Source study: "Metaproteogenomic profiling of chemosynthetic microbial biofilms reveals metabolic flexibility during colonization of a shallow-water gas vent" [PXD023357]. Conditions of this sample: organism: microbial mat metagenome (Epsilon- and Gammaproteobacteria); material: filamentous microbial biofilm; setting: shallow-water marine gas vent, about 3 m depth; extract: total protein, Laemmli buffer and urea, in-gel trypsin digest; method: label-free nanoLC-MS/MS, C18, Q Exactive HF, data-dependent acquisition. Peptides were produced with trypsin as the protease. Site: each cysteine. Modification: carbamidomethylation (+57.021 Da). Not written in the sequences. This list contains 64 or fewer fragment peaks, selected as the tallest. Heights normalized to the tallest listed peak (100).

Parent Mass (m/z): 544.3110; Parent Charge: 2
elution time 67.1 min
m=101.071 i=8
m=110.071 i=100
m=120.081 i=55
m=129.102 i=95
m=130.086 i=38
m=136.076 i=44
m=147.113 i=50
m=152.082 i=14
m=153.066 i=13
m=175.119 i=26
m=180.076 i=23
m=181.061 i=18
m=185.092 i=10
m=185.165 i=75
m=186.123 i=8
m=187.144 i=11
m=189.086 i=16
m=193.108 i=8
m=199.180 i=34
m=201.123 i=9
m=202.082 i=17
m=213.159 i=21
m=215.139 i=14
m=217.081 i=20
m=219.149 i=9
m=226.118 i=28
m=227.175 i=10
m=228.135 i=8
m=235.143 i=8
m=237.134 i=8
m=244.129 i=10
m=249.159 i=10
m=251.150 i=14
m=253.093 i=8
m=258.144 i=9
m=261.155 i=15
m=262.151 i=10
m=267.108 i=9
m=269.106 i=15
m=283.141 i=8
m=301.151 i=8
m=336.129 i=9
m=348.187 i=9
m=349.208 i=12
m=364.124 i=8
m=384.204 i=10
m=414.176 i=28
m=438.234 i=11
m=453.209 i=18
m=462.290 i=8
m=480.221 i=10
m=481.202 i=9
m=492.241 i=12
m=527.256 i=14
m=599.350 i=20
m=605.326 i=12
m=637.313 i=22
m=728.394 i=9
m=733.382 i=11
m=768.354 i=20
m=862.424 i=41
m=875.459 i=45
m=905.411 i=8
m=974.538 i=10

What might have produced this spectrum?
IVFEHLTTK [near certain]

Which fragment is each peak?
110.071	imm H
120.081	imm F
129.102	y1-H2O
130.086	y1-NH3
147.113	y1
185.165	a2
213.159	b2
349.208	y3
414.176	internal FEH
438.234	y7(2+)
462.290	y4
599.350	y5
728.394	y6
875.459	y7
974.538	y8